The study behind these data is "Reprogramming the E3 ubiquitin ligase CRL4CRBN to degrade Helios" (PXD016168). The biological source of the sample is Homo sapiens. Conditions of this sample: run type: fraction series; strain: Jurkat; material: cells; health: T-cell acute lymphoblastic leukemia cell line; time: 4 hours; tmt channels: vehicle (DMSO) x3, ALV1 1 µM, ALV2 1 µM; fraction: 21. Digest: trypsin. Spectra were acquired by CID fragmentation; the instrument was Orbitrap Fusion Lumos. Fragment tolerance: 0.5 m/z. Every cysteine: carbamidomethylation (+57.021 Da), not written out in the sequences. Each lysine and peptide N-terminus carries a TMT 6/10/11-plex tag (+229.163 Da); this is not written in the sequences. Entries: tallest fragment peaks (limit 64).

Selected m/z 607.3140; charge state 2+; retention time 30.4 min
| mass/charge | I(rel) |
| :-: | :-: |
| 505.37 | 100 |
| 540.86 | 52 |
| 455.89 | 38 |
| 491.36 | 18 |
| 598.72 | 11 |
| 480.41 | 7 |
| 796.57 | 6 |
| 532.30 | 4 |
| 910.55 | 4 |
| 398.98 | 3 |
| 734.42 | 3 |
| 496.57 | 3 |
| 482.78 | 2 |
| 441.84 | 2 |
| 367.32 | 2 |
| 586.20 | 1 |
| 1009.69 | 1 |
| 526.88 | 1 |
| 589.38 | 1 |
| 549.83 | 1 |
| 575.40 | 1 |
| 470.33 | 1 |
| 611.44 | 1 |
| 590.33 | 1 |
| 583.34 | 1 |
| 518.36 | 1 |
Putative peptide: HIMGQNVAD
Match confidence: 0.99
Mods: only the fixed ones
Calculated monoisotopic mass: 1212.6124 Da
Backbone bonds with an ion: 7 of 8
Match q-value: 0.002
From protein: Large ribosomal subunit protein uL18 (RPL5, P46777)
Position in protein: 198-206
Neutral mass: 1212.613 Da
Specificity: one end was not made by the enzyme
Matched peaks:
367.32,b1
398.98,b5++
455.89,b6++
480.41,b2
505.37,b7++
540.86,b8++
598.72,p-H2O++
611.44,b3
734.42,y7
796.57,b5
910.55,b6